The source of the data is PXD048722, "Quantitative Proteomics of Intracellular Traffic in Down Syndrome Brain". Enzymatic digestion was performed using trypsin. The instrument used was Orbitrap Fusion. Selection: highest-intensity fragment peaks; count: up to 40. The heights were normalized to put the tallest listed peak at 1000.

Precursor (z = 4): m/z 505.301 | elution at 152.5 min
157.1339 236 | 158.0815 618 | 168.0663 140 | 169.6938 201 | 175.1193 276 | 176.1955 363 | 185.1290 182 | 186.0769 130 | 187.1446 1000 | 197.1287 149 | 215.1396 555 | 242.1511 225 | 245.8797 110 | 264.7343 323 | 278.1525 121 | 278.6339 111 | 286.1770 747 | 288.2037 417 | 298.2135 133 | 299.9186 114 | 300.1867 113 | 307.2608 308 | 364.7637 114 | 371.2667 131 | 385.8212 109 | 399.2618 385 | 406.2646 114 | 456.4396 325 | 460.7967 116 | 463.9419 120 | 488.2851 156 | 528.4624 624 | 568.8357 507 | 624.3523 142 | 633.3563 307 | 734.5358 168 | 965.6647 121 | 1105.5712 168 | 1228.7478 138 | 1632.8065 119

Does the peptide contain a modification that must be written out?
Yes. Modification list: a TMTpro tag on K11.

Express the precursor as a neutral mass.
A neutral mass of 2017.175 Da follows from (m/z − 1.00728) × 4.

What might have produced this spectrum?
TLAILQIESEK[+304.2071]AELR
Est. probability: 99%

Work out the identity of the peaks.
175.1193 [y1+], 288.2037 [y2+], 488.2851 [y4+], 460.7967 [y5++], 568.8357 [y7++], 633.3563 [y8++], 215.1396 [b2+], 286.1770 [b3+], 399.2618 [b4+], 624.3523 [y8-H2O++], 197.1287 [b2-H2O+], 187.1446 [a2+], 371.2667 [a4+], 157.1339 [LA-CO internal], 185.1290 [LA internal], 242.1511 [LQ internal], 298.2135 [LAI internal]

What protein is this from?
NADH dehydrogenase [ubiquinone] 1 beta subcomplex subunit 5, mitochondrial (Ndufb5, Q9CQH3), residues 136 to 150.

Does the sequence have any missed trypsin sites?
1 left uncut: after K11.

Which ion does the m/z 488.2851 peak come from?
The ion y4+ gives the peak at m/z 488.2851; it corresponds to the last 4 residues (AELR), charge 1+.